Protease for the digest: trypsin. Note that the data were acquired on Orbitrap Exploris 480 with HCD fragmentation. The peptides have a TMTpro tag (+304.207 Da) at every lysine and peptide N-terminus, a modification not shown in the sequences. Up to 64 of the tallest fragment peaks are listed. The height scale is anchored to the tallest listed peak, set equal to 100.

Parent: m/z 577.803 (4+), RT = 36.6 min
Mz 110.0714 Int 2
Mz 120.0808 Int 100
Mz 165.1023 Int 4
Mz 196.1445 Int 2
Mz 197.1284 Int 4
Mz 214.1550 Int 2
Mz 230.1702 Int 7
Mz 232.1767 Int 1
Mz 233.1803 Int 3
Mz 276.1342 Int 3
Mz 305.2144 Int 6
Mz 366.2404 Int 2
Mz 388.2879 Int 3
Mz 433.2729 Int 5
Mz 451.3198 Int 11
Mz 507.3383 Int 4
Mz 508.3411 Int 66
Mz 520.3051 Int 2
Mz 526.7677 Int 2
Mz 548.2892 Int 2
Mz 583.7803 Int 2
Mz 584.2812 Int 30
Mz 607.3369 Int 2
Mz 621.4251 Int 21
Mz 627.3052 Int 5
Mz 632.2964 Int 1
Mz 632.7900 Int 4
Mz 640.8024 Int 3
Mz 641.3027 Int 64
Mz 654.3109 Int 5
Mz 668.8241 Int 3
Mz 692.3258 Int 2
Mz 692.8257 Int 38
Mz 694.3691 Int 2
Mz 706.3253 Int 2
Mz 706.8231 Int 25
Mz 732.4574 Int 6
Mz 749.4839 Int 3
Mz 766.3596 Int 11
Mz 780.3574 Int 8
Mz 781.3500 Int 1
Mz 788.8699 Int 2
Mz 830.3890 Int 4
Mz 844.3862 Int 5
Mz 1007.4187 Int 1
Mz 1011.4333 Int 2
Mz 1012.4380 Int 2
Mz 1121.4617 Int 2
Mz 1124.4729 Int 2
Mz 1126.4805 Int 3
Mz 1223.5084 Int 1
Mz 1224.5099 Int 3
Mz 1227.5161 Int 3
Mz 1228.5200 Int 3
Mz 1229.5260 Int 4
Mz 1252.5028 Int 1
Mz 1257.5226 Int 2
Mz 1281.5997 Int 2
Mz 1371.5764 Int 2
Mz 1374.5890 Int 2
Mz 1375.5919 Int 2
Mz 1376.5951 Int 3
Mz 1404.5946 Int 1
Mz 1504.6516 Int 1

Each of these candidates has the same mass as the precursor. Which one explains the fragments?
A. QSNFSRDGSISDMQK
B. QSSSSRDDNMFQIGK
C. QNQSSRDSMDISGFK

Option B, QSSSSRDDNMFQIGK. Matched b and y ions by option: 3 for A, 15 for B and 2 for C.

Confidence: confident
Ions assigned: [(120.08, "imm F"), (508.34, "y2"), (641.30, "b9++"), (584.28, "b8++"), (706.82, "b10++"), (621.43, "y3"), (451.32, "y1"), (780.36, "b11++"), (305.21, "intact tag"), (732.46, "y4-NH3"), (844.39, "b12++"), (433.27, "b1"), (632.79, "b9-NH3++"), (276.13, "FQ internal"), (749.48, "y4"), (526.77, "b7++"), (1281.60, "b9"), (520.31, "b2"), (607.34, "b3"), (694.37, "b4"), (632.30, "b9-H2O++")]